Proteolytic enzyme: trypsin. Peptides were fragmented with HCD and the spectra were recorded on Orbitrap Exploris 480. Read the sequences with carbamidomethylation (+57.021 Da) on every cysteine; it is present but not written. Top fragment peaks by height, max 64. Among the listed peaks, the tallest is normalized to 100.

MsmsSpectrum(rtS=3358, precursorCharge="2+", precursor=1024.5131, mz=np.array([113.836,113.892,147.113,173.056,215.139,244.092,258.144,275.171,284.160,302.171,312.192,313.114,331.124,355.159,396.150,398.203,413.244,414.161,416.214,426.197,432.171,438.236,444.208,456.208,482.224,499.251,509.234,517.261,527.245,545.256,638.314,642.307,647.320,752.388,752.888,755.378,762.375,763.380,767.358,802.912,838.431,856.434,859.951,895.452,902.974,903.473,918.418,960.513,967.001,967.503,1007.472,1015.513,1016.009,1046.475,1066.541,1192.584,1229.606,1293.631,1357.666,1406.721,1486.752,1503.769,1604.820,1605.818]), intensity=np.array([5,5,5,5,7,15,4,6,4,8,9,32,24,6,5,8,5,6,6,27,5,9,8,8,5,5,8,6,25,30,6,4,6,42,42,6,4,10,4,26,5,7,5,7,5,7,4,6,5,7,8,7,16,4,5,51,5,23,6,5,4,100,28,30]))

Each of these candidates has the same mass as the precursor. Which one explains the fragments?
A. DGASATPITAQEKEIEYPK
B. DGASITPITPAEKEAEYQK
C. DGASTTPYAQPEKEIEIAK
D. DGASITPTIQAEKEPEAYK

Candidate B. In terms of matched b and y ions, the counts are 6 for A, 23 for B, 7 for C and 16 for D.

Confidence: secure
Identified fragments:
1503.77 y13
1192.58 y10
752.89 y13++ iso1
752.39 y13++
313.11 b4-H2O
1605.82 y14 iso1
545.26 b6
1604.82 y14
426.20 b5-H2O
802.91 y14++
527.25 b6-H2O
331.12 b4
1293.63 y11
1016.01 prec-H2O++ iso1
244.09 b3
312.19 int ITP
438.24 y3
444.21 b5
302.17 int SIT
1007.47 y8-NH3
967.50 y18++ iso1
1015.51 prec-H2O++
856.43 b9
895.45 y7
215.14 int IT
903.47 y16++ iso1
517.26 a6
647.32 y11++
416.21 a5
275.17 y2
638.31 y5
902.97 y16++
173.06 b2
147.11 y1
1406.72 y12
838.43 b9-H2O
967.00 y18++
767.36 y6
258.14 y2-NH3
1486.75 y13-NH3
642.31 b7
284.16 int SIT-H2O